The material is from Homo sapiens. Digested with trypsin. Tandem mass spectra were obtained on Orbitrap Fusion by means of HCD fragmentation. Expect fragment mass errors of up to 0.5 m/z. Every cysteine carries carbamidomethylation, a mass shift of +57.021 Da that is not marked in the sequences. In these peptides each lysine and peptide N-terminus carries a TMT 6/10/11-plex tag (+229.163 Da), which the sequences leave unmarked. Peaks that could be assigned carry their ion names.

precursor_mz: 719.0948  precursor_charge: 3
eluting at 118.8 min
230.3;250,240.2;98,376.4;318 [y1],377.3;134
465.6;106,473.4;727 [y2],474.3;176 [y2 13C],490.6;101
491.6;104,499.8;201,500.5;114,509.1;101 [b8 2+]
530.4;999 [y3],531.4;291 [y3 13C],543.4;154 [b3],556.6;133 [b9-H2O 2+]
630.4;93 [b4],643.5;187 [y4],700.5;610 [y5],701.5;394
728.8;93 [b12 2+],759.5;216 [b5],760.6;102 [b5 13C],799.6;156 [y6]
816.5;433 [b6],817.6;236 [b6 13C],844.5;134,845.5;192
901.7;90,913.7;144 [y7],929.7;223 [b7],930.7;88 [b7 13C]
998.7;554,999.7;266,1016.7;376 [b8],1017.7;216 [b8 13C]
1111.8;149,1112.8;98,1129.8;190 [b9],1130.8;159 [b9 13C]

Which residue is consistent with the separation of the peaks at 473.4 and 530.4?
Peak-to-peak difference 57.0; matches glycine (G), residue mass 57.0.

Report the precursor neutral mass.
2154.263 Da; that is (m/z − 1.00728) times 3.

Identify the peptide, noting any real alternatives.
LAESEGLSLLNVGIGPK 0.99

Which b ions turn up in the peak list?
b3, b4, b5, b6, b7, b8, b9 and b12.